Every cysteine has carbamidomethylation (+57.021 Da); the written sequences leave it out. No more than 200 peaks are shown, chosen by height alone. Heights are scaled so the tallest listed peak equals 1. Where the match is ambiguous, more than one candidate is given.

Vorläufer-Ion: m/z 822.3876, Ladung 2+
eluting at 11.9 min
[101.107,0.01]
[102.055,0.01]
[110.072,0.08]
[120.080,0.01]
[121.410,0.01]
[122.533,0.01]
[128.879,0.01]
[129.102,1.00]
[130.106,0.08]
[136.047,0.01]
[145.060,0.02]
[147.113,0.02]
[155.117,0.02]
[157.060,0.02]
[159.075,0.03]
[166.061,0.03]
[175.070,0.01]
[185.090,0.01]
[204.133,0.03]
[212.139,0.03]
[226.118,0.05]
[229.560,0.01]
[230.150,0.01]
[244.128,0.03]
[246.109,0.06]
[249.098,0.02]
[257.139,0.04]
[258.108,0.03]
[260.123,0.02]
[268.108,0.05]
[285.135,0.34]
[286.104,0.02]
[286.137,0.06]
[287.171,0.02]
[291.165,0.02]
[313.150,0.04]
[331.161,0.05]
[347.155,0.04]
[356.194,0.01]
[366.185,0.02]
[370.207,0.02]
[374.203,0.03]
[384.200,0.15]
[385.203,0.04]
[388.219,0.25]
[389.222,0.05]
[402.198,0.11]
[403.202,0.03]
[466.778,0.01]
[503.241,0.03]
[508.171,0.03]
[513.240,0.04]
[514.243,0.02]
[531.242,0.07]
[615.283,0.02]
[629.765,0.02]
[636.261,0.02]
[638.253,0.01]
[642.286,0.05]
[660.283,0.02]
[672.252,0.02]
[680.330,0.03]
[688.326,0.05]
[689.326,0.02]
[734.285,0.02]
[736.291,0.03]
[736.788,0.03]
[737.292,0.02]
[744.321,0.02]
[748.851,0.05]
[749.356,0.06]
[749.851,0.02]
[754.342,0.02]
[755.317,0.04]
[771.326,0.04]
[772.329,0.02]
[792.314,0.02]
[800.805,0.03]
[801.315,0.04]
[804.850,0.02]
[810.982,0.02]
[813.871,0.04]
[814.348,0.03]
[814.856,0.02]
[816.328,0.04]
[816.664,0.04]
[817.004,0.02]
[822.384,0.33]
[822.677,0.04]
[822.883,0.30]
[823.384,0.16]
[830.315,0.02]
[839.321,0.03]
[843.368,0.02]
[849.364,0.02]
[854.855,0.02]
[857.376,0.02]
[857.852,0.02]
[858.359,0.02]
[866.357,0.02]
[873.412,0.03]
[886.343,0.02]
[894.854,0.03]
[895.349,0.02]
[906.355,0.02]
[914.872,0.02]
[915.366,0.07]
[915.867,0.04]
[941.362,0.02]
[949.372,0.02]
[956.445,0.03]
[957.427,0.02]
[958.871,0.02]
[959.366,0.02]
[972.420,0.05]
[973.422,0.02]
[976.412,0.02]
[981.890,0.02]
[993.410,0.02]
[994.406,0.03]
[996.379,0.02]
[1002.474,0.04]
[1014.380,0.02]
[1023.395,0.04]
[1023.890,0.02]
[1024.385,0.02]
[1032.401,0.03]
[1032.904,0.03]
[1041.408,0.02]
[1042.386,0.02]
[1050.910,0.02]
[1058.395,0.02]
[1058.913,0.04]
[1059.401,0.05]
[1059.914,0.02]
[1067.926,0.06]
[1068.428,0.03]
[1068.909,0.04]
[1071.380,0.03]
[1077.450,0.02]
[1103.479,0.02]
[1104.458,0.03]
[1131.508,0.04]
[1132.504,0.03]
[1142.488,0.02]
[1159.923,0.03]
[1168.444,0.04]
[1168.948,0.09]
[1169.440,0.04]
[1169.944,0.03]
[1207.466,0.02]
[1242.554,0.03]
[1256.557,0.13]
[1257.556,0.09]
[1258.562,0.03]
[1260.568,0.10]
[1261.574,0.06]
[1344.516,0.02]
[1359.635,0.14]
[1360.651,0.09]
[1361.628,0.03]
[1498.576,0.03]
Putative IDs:
1. FHVEEEGKGQDPSGK (confidence 0.99)
PTMs: none
Elemental formula: C70H106N20O26
Calculated mass: 1642.7587 Da
Precursor mass error: +1.2 ppm
Cleavages seen: 12 of 14
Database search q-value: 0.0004
From protein: Phosphoglycerate kinase 2 (PGK2, P07205)
Position in protein: 124-138
Protein's organism: Homo sapiens
Residues whose order the peaks leave open: G7-K8, G9-Q10
Peaks accounted for: y1-H2O at 129.102, b2 at 285.135, precursor++ at 822.384, precursor++ 13C at 822.883, y4 at 388.219, precursor++ 13C2 at 823.384, b3 at 384.200, y13 at 1359.635, b11 at 1256.557, y12 at 1260.568, b11 13C at 1257.556, y1-H2O 13C at 130.106, imm. H at 110.072, y12 13C at 1261.574, b2 13C at 286.137, y14++ 13C at 749.356, y7 at 688.326, y4 13C at 389.222, b5 at 642.286, y14++ at 748.851, b3 13C at 385.203, a2 at 257.139, precursor-NH3++ at 813.871, b4 at 513.240, y11 at 1131.508, b6 at 771.326, y10 at 1002.474, b11 13C2 at 1258.562, y12-H2O at 1242.554, y5 at 503.241, b8 at 956.445, y13++ at 680.330, y11 13C at 1132.504, y2 at 204.133, y14++ 13C2 at 749.851, y3 at 291.165, y4-H2O at 370.207, y7 13C at 689.326, b6 13C at 772.329, y1 at 147.113, b3-H2O at 366.185, b4 13C at 514.243, imm. E at 102.055, imm. K at 101.107, imm. F at 120.080

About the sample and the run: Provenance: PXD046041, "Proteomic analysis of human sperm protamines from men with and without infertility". The origin of the sample is Homo sapiens. The study assesses protamine isoforms and post-translational modifications in human sperm to find how they differ in infertile men with reduced sperm motility or low sperm count. Sperm from fertile normozoospermic men, infertile asthenozoospermic men and infertile oligoasthenoteratozoospermic men were analysed by top-down and bottom-up LC-MS. These bottom-up runs digest gel-isolated protamine bands with trypsin, chymotrypsin or elastase. The sample: material: sperm; extract: acid-extracted protamines, gel bands of protamine 1 and 2. Proteins were digested with trypsin. Measured on Orbitrap Fusion Lumos.